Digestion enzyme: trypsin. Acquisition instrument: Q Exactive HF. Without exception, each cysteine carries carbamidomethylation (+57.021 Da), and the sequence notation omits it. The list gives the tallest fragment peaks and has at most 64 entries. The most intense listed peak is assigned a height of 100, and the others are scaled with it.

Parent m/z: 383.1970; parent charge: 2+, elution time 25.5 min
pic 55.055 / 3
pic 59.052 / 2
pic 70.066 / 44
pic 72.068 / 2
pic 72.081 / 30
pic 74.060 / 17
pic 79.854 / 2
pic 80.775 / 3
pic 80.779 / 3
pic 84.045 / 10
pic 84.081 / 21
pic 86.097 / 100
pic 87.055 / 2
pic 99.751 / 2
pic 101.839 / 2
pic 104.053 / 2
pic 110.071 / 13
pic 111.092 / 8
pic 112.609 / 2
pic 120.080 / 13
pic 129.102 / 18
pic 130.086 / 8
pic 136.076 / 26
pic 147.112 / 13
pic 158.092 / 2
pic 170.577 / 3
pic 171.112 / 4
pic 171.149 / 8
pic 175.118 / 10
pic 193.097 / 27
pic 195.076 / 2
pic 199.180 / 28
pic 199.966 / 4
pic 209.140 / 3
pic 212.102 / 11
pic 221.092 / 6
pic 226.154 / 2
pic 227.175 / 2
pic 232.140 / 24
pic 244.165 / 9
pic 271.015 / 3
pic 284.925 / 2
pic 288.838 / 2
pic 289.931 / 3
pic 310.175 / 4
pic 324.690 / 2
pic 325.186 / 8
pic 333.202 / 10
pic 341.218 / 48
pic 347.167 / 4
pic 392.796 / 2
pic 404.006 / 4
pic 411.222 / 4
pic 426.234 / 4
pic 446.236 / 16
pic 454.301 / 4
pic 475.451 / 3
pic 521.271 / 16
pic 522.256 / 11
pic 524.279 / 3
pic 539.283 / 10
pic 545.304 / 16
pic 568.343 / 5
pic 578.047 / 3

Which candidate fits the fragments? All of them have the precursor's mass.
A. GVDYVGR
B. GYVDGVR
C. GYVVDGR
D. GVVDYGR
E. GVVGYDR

C, that is, GYVVDGR.

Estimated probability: 99%
Fragment matches: 175.118 -> y1 +R, 232.140 -> y2 +G, 347.167 -> y3 +D, 446.236 -> y4 +V, 545.304 -> y5 +V, 221.092 -> b2 +GY, 158.092 -> y1-NH3, 193.097 -> a2, 72.081 -> Imm-V, 136.076 -> Imm-Y
Probable second peptide in the scan: TPNLPPK [z=2] - 147.112 -> y1, 244.165 -> y2, 341.218 -> y3, 426.234 -> b4, 454.301 -> y4, 568.343 -> y5